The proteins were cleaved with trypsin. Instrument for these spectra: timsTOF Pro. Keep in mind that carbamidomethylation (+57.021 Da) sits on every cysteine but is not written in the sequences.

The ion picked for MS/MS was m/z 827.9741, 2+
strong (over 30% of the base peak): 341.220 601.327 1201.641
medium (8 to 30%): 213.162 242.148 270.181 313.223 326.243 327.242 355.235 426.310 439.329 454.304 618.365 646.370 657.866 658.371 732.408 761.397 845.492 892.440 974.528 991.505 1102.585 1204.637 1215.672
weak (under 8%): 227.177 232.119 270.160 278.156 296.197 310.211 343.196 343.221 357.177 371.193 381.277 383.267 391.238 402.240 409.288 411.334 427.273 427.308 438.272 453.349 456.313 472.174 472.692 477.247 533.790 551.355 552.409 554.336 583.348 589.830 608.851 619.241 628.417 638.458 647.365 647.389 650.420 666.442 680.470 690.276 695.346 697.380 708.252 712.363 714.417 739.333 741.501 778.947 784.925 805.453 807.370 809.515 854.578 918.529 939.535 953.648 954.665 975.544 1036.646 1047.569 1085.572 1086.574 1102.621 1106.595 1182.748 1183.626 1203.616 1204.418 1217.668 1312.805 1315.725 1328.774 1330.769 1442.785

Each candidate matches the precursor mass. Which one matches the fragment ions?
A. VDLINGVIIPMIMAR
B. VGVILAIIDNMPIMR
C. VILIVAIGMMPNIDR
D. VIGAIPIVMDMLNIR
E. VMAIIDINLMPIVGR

Option D: VIGAIPIVMDMLNIR. The counts of b and y ions that match are 0 for A, 2 for B, 4 for C, 13 for D and 0 for E.

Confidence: 99%
Annotated peaks: 1201.641 -> y10, 341.220 -> b4, 601.327 -> y10(2+), 454.304 -> b5, 991.505 -> y8, 270.181 -> b3, 892.440 -> y7, 313.223 -> a4, 426.310 -> a5, 355.235 -> int(IGAI), 646.370 -> y5, 242.148 -> int(IGA), 761.397 -> y6, 657.866 -> y11(2+), 213.162 -> b2, 551.355 -> b6, 310.211 -> int(PIV), 1442.785 -> y13, 1086.574 -> y9-H2O, 1183.626 -> y10-H2O